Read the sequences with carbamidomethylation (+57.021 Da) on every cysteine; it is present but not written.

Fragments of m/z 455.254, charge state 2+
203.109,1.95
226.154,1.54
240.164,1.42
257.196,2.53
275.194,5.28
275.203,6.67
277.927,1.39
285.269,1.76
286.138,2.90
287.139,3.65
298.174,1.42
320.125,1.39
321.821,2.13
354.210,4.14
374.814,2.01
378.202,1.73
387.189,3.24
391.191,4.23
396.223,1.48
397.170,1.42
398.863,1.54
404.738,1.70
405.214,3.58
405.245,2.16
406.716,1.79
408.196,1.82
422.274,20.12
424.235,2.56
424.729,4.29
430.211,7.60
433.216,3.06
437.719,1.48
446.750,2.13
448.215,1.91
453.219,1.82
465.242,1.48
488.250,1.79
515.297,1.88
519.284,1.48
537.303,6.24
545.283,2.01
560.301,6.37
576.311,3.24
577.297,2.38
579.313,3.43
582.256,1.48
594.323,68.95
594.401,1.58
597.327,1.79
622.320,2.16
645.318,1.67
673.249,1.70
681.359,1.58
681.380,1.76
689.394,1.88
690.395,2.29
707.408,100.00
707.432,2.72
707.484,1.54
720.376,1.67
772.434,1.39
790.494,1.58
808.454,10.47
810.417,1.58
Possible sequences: {"TTLGDFKK": "99%"}
Modified residues: none; Elemental formula: C41H68N10O13; Theoretical neutral mass: 908.4967 Da; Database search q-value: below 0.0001; Organism: Caulobacter vibrioides; Measured neutral mass: 908.493 Da; Cleavage: one end was not made by the enzyme; Order not shown by the fragments: none
Fragment assignments:
| m/z | ion |
|---|---|
| 275.203 | y2 |
| 422.274 | y3 |
| 537.303 | y4 |
| 594.323 | y5 |
| 707.408 | y6 |
| 354.210 | y6(2+) |
| 808.454 | y7 |
| 257.196 | y2-H2O |
| 405.245 | y3-NH3 |
| 519.284 | y4-H2O |
| 576.311 | y5-H2O |
| 577.297 | y5-NH3 |
| 689.394 | y6-H2O |
| 396.223 | y7-NH3(2+) |
| 298.174 | b3-H2O |
| 286.138 | internal LGD |
| 320.125 | internal GDF |
| 387.189 | internal TLGD |
| 448.215 | internal GDFK |

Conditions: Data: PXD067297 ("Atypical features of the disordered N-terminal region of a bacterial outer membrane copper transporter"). Source species: Caulobacter vibrioides NA1000. Sample conditions: strain: NA1000; medium: PYE. Proteolysis: trypsin. Run on timsTOF Pro.